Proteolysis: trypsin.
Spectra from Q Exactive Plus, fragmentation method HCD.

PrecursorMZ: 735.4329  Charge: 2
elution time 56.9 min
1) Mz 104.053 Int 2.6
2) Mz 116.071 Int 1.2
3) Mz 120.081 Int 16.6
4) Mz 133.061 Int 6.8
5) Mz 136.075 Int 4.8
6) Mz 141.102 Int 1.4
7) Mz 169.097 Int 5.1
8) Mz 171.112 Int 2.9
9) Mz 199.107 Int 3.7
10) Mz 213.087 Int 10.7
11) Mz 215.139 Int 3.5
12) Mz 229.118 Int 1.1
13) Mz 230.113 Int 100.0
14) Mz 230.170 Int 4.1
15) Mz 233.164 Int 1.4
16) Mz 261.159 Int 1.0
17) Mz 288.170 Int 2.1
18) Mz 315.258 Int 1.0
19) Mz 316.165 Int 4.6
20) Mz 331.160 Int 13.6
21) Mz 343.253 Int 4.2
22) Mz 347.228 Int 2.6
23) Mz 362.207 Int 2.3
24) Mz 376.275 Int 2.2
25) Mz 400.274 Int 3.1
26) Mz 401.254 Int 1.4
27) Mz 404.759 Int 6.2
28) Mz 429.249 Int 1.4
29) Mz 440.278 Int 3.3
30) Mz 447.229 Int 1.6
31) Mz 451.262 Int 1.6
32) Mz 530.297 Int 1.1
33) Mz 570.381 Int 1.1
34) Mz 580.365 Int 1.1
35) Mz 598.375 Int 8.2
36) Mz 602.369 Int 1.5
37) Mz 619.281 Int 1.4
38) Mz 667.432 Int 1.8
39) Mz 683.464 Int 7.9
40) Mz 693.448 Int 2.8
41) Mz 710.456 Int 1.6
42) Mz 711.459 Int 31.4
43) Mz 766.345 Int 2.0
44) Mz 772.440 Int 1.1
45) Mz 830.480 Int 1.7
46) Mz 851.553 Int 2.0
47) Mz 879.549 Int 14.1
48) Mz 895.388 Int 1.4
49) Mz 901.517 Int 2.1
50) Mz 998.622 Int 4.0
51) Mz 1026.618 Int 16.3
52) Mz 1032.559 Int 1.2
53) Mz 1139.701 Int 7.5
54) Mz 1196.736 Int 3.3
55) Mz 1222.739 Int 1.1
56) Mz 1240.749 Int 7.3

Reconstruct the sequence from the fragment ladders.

The precursor at m/z 735.4329 with charge 2+ has a neutral mass of 1468.851 Da.

y series, C-terminal end first, starting from the mass of water plus a proton (19.018):
y1 133.061: +114.043 = N
y2 230.113: +97.052 = P
y3 331.160: +101.047 = T
Subtract the last y ion from the whole peptide (MH+): 1138.70 = a gap, left open

b series, N-terminal residue first, counted from a proton (1.007):
b1 343.253: +342.246 = L/I with the terminal +229.16
b2 400.274: +57.021 = G
b4 598.375: +198.101 = possibly P + T
b5 711.459: +113.084 = L/I
b7 879.549: +168.090 = possibly A + P
b8 1026.618: +147.069 = F
b9 1139.701: +113.083 = L/I
b10 1240.749: +101.048 = T
Whole peptide (MH+, less water) minus the last b ion: 211.10 = possibly N + P

Sequence with mass gaps: [+229.1629]-LG[198.101 Da]L[168.090 Da]FLTPN. Mass does not tell L from I, so L stands for either.

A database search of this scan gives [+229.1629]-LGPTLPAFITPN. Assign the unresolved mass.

PT accounts for the 198.101 gap (calc. 198.100).
PA accounts for the 168.090 gap (calc. 168.090).
The whole peptide comes to 1468.849 Da, against 1468.851 measured.

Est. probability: 99%
Labelled peaks: [(230.113, "y2"), (711.459, "b5"), (120.081, "F immonium"), (1026.618, "b8"), (879.549, "b7"), (331.160, "y3"), (213.087, "y2-NH3"), (598.375, "b4"), (683.464, "a5"), (1139.701, "b9"), (1240.749, "b10"), (133.061, "y1"), (169.097, "int(PA)"), (316.165, "int(PAF)"), (343.253, "b1"), (230.170, "tag ion"), (998.622, "a8"), (199.107, "int(PT)"), (215.139, "int(TL)"), (400.274, "b2"), (171.112, "int(PT-CO)"), (693.448, "b5-H2O"), (362.207, "int(FIT)"), (851.553, "a7"), (429.249, "int(LPAF)"), (233.164, "int(FI-CO)"), (141.102, "int(PA-CO)"), (1222.739, "b10-H2O"), (570.381, "a4"), (530.297, "int(PAFIT)"), (580.365, "b4-H2O"), (261.159, "int(FI)"), (315.258, "a1")]